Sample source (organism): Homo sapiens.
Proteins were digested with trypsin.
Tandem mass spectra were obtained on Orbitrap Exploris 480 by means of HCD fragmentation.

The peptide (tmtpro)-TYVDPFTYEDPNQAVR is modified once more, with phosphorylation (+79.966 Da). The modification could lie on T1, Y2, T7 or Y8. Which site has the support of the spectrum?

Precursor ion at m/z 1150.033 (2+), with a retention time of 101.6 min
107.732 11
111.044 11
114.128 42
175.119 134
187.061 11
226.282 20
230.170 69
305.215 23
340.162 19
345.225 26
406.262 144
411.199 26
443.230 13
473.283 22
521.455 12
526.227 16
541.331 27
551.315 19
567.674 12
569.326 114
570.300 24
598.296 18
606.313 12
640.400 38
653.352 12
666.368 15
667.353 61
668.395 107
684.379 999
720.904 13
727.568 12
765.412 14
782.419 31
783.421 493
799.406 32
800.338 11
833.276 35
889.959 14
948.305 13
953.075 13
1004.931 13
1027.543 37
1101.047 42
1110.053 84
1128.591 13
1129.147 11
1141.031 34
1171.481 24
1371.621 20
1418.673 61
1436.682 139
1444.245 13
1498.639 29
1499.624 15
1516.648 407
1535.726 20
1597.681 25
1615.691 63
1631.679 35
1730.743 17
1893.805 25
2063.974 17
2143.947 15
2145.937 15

The modification resides on Y8; written in full, (tmtpro)-TYVDPFTY(ph)EDPNQAVR. Modification at Y8 explains b7 at 1128.591 and y9 at 1171.481; modification at T7 does not. Looking at b2 at 569.326, b4 at 783.421 and y12 at 1516.648, the match is with Y8, not with Y2. Y8 accounts for b1 at 406.262, b4 at 783.421 and y12 at 1516.648, which T1 cannot do.

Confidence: 0.99
Interpreted peaks: y1 at 175.12 | intact tag at 305.22 | internal-PNQ at 340.16 | y3 at 345.23 | b1 at 406.26 | internal-PNQA at 411.20 | y4 at 473.28 | a2 at 541.33 | b2-18 at 551.32 | b2 at 569.33 | y5-17 at 570.30 | a3 at 640.40 | y6-17 at 667.35 | b3 at 668.40 | y6 at 684.38 | b4-18 at 765.41 | b4 at 783.42 | y7 at 799.41 | internal-PFTY(ph)ED at 833.28 | b6 at 1027.54 | prec-98^2+ at 1101.05 | b7 at 1128.59 | prec-18^2+ at 1141.03 | y9 at 1171.48 | b8 at 1371.62 | y12-18 at 1498.64 | y12-17 at 1499.62 | y12 at 1516.65 | b10-18 at 1597.68 | b10 at 1615.69 | y13 at 1631.68 | y14 at 1730.74 | y15 at 1893.81